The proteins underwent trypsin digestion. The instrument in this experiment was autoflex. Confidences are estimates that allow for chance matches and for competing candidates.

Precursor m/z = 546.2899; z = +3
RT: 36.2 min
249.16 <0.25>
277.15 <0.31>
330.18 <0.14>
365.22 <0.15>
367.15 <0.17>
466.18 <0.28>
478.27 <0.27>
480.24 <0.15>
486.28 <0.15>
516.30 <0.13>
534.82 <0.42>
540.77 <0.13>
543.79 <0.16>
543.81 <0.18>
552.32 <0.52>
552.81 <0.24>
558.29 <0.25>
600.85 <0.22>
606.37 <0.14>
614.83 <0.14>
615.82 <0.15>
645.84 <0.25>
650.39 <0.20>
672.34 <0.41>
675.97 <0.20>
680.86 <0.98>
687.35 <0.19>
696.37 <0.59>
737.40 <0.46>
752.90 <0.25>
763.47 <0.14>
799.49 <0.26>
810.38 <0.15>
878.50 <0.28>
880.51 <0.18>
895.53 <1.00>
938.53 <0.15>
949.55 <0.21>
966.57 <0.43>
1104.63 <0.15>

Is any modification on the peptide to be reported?
Yes (carbamidomethylation on C3).

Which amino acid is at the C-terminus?
It is asparagine (N).

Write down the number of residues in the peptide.
Residues: 14.

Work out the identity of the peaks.
y8 at 895.53, y9 +A at 966.57, y10(2+) +H at 552.32, y11(2+) +P at 600.85, y12(2+) +C(+57.02) at 680.86, y13(2+) +I at 737.40, b2 +YI at 277.15, b11(2+) at 645.84, b12(2+) +T at 696.37, b13(2+) +L at 752.90, y8-NH3 at 878.50, y9-NH3 at 949.55, y10-NH3(2+) at 543.81, y12-NH3(2+) at 672.34, b12-H2O(2+) at 687.35, a2 at 249.16, internal C(+57.02)PHA at 466.18, internal PVRPVT at 650.39

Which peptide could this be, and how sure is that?
1. YIC(+57.02)PHAPVRPVTLN (confident)